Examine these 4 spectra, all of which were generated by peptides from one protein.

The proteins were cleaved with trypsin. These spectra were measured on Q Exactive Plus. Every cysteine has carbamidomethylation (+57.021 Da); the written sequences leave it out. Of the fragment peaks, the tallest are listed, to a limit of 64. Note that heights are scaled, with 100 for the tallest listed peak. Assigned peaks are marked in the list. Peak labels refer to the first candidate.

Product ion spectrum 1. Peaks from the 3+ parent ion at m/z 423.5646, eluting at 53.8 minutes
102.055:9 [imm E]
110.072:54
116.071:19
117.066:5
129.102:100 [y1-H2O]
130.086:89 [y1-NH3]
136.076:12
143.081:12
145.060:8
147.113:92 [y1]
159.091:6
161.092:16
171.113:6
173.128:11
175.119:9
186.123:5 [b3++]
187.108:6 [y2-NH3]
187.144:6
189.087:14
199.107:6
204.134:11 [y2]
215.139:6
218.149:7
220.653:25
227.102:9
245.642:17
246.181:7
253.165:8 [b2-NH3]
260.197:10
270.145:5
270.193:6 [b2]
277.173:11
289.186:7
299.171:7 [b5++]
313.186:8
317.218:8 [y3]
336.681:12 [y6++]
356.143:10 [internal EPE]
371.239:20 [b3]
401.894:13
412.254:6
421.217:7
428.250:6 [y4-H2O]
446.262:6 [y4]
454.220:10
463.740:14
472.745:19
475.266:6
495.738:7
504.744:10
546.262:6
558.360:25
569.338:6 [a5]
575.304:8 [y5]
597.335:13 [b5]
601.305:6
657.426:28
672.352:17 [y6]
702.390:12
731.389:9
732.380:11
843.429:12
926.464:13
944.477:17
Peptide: LRTPEPEEIGK
How sure: very high, 99%
Alternative assignments: none in contention

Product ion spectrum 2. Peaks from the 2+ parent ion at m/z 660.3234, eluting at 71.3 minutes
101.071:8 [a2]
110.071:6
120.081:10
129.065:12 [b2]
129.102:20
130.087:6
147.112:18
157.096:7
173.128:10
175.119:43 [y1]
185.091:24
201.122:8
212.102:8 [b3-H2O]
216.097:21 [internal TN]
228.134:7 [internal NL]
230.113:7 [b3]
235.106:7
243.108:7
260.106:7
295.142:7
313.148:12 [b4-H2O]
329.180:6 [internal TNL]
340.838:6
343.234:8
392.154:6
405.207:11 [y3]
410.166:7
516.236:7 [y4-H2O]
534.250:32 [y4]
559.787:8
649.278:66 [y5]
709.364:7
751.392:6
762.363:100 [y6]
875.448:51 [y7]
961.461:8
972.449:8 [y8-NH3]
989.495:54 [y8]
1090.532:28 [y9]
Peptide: GATTNLLDETER
How sure: very high, 99%
Alternative assignments: none in contention

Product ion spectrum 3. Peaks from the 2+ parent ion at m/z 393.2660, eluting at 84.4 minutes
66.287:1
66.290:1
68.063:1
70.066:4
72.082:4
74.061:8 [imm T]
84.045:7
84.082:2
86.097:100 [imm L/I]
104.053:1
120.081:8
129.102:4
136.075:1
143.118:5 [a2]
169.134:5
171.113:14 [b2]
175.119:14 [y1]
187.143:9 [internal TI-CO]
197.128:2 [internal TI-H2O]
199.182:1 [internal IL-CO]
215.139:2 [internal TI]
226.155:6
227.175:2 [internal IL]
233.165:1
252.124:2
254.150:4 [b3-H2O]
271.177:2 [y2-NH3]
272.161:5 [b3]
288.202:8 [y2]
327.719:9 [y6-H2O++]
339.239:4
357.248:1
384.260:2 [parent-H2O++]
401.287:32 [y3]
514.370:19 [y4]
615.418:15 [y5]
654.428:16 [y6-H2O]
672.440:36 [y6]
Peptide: LGTILLR
How sure: very high, 99%
Alternative assignments: none in contention

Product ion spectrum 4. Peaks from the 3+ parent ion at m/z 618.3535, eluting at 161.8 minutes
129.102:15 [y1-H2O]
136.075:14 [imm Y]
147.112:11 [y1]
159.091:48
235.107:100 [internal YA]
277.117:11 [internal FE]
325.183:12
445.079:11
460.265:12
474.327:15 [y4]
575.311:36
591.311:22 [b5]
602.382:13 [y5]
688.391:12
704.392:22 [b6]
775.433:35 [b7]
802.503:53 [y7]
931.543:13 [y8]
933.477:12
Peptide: KYAIDLAFESLQTILK
How sure: very high, 99%
Alternative assignments: none in contention

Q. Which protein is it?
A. T-complex protein 1 subunit theta, putative (PBANKA_0310900, A0A509AF03).

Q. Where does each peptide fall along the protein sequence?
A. LRTPEPEEIGK (335-345), LGTILLR (369-375), GATTNLLDETER (376-387), KYAIDLAFESLQTILK (502-517).

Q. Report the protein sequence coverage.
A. Residue count: 46 covered of 543 total (8%).